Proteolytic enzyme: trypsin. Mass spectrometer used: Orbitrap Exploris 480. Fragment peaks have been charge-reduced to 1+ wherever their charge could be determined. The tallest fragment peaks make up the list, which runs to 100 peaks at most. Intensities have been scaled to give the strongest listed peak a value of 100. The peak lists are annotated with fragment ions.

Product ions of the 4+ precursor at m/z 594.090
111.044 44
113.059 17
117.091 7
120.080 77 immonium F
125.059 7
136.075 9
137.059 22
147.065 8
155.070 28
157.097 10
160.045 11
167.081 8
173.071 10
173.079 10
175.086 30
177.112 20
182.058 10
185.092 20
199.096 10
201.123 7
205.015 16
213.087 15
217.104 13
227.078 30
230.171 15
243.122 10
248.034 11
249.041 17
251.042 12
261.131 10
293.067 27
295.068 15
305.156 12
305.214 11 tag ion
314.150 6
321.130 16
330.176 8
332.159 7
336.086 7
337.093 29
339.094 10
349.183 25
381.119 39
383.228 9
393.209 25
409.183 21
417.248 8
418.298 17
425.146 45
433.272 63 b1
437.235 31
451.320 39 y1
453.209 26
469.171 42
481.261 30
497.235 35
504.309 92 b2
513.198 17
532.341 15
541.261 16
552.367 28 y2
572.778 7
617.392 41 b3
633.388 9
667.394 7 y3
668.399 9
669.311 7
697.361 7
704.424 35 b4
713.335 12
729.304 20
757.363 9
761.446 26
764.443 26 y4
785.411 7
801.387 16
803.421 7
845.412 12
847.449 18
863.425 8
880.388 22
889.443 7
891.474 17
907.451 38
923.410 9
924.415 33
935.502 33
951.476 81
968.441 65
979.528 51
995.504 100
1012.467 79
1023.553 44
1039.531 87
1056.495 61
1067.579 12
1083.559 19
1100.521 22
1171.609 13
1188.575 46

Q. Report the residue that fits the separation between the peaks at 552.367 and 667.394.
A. Delta = 115.027; match: aspartate (D) (residue mass 115.027).

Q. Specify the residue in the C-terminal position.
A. Residue: lysine (K).

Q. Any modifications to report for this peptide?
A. Modified: yes (a TMTpro tag on the N-terminus and a TMTpro tag on K16).

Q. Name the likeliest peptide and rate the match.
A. {"[TMTpro]-QAISPSFLFNLSPDTK[TMTpro]": "very high, 99%"}